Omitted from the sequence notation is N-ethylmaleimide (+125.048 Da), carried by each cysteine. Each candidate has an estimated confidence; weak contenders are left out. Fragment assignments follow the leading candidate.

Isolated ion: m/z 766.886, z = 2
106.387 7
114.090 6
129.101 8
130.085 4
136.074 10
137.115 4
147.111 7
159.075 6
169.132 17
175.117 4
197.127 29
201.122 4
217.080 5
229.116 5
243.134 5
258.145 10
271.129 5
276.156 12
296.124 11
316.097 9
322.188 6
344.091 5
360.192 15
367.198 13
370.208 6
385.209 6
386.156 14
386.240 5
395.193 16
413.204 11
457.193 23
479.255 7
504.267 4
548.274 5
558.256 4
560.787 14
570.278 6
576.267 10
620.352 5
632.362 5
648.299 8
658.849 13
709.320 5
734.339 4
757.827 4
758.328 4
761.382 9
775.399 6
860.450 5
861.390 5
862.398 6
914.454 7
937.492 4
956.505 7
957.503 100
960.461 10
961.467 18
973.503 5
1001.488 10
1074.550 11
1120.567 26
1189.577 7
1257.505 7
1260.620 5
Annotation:
ion	m/z
imm(Y)	136.074
int PV-CO	169.132
int PV	197.127
b2	217.080
b3-H2O	296.124
int PVY	360.192
y3	370.208
a4	385.209
b4-H2O	395.193
b4	413.204
y8++	479.255
a5	548.274
b5-H2O	558.256
y9++	560.787
b5	576.267
y5	648.299
y11++	658.849
y6	761.382
y7	860.450
y8	957.503
y9	1120.567
Hits: {"ESPVYPVIYDANR(+10)": 0.99}
Modifications: a heavy SILAC label on R13
Explained intensity: 52%
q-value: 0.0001
Organism: Drosophila melanogaster
Neutral mass: 1531.757 Da
Order taken from the database: E1-S2, P3-V4, Y9-D10, A11-R13

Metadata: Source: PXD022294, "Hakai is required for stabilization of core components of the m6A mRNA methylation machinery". Sample origin: Drosophila melanogaster. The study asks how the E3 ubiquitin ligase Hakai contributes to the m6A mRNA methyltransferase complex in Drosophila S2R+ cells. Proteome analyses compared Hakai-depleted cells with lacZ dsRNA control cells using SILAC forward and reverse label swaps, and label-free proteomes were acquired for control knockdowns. The sample: strain: S2R+; material: cells; silac mix: Hakai knockdown (heavy) vs lacZ control knockdown (light), forward. The digest was prepared with trypsin. Instrument = Q Exactive Plus; fragmentation = HCD.